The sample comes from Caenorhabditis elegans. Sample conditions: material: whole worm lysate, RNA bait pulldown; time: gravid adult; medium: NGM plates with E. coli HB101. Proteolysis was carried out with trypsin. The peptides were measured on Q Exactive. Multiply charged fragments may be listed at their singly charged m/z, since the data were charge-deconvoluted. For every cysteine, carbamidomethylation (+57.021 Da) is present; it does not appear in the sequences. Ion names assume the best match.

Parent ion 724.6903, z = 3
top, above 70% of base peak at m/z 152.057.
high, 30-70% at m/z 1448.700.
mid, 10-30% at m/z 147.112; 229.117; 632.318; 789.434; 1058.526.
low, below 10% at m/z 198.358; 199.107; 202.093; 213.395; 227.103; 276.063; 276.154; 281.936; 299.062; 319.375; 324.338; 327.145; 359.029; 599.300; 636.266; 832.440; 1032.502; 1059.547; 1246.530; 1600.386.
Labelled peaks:
147.112: y1 +K
632.318: y6
832.440: y8 +TV
1058.526: y10 +PE
229.117: b2 +VE
599.300: b6
Ranked matches:
1) VEEALGVASEEPETVADEAVK	0.90
Molecular formula: C92H150N22O38 | Backbone bonds with an ion: 6 of 20 | Protein: Tetratricopeptide SHNi-TPR domain-containing protein (nasp-2, O17687) | Location: 240-260 | Observed mass: 2171.049 Da | Residues whose order the peaks leave open: V1-E2, E3-G6, V7-E11, P12-E13, T14-V15, A16-V20